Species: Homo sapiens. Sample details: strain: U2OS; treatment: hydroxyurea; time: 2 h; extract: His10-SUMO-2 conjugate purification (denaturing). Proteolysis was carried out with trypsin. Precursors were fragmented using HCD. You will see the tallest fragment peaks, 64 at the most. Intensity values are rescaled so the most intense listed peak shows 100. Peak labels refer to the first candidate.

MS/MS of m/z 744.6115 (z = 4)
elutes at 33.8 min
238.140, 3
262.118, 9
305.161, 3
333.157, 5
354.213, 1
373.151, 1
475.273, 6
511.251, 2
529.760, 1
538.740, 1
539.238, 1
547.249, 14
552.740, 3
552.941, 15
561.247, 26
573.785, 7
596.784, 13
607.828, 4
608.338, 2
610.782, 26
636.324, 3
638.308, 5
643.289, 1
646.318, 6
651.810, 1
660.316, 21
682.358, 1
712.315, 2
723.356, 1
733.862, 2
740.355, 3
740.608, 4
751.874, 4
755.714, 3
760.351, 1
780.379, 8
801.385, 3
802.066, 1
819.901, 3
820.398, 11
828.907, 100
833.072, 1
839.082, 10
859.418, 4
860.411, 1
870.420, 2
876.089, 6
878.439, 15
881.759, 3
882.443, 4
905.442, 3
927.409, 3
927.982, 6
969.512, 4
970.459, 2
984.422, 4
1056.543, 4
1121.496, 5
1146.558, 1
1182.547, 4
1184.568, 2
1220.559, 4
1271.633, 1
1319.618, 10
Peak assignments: 475.273 y4, 238.140 y4(2+), 1146.558 y12, 573.785 y12(2+), 638.308 y13(2+) +E, 723.356 y15(2+) +GL, 751.874 y16(2+) +G, 780.379 y17(2+) +G, 828.907 y18(2+) +P, 552.941 y18(3+), 878.439 y19(2+) +V, 927.982 y20(2+) +V, 839.082 y27(3+), 881.759 y28(3+) +Q, 262.118 b3 +GGF, 333.157 b4 +A, 712.315 b8, 927.409 b10 +SQ, 984.422 b11 +G, 1121.496 b12 +H, 561.247 b12(2+), 1220.559 b13 +V, 610.782 b13(2+), 1319.618 b14 +V, 660.316 b14(2+), 905.442 b30(3+), 819.901 y18-H2O(2+), 820.398 y18-NH3(2+), 552.740 b12-NH3(2+), 651.810 b14-NH3(2+), 1184.568 b27-H2O(2+), 305.161 a4, 740.355 p-NH3(4+), 511.251 PGGGLE internal, 740.608 p-NH3(4+) M+1
Interpretation: GGFAQGGHSQGHVVPGGGLEGGGVASQDRGSR (confident, 99%)
Modifications: none
Formula: C122H191N45O43
Precursor error: +0.9 ppm
Explained intensity: 78%
Protein: Scaffold attachment factor B2 (SAFB2, Q14151)
Location: 904-935
Organism: Homo sapiens
Measured neutral mass: 2974.417 Da
Residues the ladder does not order: G1-F3, G6-H8, S9-Q10, G18-L19, G21-D28, R29-G30, S31-R32